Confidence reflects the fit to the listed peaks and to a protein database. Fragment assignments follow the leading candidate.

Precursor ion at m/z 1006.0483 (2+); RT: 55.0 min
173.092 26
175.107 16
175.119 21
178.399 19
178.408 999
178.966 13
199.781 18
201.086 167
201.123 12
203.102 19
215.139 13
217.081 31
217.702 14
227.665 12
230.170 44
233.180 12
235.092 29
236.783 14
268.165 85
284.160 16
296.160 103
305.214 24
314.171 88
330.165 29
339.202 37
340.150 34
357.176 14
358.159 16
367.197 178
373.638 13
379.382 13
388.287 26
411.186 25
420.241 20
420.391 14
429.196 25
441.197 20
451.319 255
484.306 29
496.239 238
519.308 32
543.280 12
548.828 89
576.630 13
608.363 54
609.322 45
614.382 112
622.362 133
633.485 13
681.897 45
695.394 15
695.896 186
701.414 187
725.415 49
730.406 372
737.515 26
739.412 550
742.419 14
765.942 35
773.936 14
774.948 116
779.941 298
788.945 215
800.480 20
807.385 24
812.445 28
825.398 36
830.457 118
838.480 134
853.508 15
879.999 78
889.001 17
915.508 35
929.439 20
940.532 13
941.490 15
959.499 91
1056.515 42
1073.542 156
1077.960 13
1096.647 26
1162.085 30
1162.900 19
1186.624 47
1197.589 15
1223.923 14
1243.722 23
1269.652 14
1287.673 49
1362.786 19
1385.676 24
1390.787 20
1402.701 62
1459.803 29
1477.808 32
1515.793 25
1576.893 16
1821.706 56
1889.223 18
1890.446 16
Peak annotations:
217.081 y2-H2O
235.092 y2
305.214 intact tag
695.896 b6^2+
730.406 b7-H2O^2+
737.515 b1
739.412 b7^2+
779.941 b8-H2O^2+
788.945 b8^2+
838.480 b9^2+
879.999 b10-H2O^2+
889.001 b10^2+
1096.647 b4
1243.722 b5
1362.786 a6
1390.787 b6
1459.803 b7-H2O
1477.808 b7
1576.893 b8
Call: (+304.21)-K(+304.21)TEEFFSVVTTD
How sure: confident
Modifications: a TMTpro tag on the N-terminus and a TMTpro tag on K1 | Molecular formula: C79[13C]14H145N15[15N]4O29 | Share of listed intensity explained: 31% | Bonds covered: 8 of 11 | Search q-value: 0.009 | Protein: Isoform 2 of Nuclear receptor coactivator 1 (NCOA1, Q15788-2) | Organism: Homo sapiens | Precursor neutral mass: 2010.082 Da | Residues whose order the peaks leave open: T2-E4, T11-D12

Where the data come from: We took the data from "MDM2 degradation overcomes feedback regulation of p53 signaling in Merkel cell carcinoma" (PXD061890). Organism of origin: Homo sapiens. Digested with trypsin. Spectra were recorded on Orbitrap Fusion Lumos using HCD fragmentation.